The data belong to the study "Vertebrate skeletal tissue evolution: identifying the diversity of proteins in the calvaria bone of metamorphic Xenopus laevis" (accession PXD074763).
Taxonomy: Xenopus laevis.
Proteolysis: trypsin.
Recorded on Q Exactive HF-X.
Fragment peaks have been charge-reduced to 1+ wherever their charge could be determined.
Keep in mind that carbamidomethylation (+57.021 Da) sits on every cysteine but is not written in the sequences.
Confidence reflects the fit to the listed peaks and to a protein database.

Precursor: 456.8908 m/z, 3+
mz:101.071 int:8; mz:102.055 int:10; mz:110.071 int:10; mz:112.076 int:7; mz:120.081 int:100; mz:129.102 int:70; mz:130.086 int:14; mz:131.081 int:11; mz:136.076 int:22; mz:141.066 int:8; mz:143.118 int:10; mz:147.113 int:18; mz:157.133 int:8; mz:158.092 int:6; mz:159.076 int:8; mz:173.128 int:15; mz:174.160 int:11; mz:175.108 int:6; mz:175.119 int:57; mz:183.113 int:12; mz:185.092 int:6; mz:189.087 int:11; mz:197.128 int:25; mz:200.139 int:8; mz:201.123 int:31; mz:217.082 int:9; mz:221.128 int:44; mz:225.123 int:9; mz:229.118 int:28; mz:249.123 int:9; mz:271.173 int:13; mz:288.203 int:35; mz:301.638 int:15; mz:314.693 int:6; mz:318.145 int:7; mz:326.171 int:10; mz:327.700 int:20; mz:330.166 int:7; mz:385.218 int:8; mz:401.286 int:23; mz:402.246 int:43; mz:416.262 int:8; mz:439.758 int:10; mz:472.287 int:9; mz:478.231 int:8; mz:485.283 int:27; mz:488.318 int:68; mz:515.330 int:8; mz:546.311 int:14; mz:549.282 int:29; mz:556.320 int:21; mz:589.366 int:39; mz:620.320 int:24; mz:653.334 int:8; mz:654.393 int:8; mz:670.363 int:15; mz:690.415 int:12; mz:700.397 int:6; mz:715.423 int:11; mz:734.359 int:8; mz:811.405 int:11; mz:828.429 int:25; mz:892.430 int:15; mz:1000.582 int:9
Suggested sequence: LDTFGTNAM(ox)NLR
How sure: high
PTMs: oxidation on M9
Calculated mass: 1367.6503 Da
Error: +0.2 ppm
Share of listed intensity explained: 41%
Bond coverage: 9 of 11
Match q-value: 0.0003
Source protein: Apolipoprotein A-I precursor (apoa1.S, Q7SZA1)
Position in protein: 73-84
Species: Xenopus laevis
Observed mass: 1367.651 Da
Peak labels: y1 at 175.119; y2 at 288.203; y3 at 402.246; y4 at 549.282; y5 at 620.320; y6 at 734.359; y8 at 892.430; b2 at 229.118; b3 at 330.166; y1-NH3 at 158.092; y3-NH3 at 385.218; y4-CH4SO at 485.283; y5-CH4SO at 556.320; y6-CH4SO at 670.363; y8-CH4SO at 828.429; a2 at 201.123; Imm-F at 120.081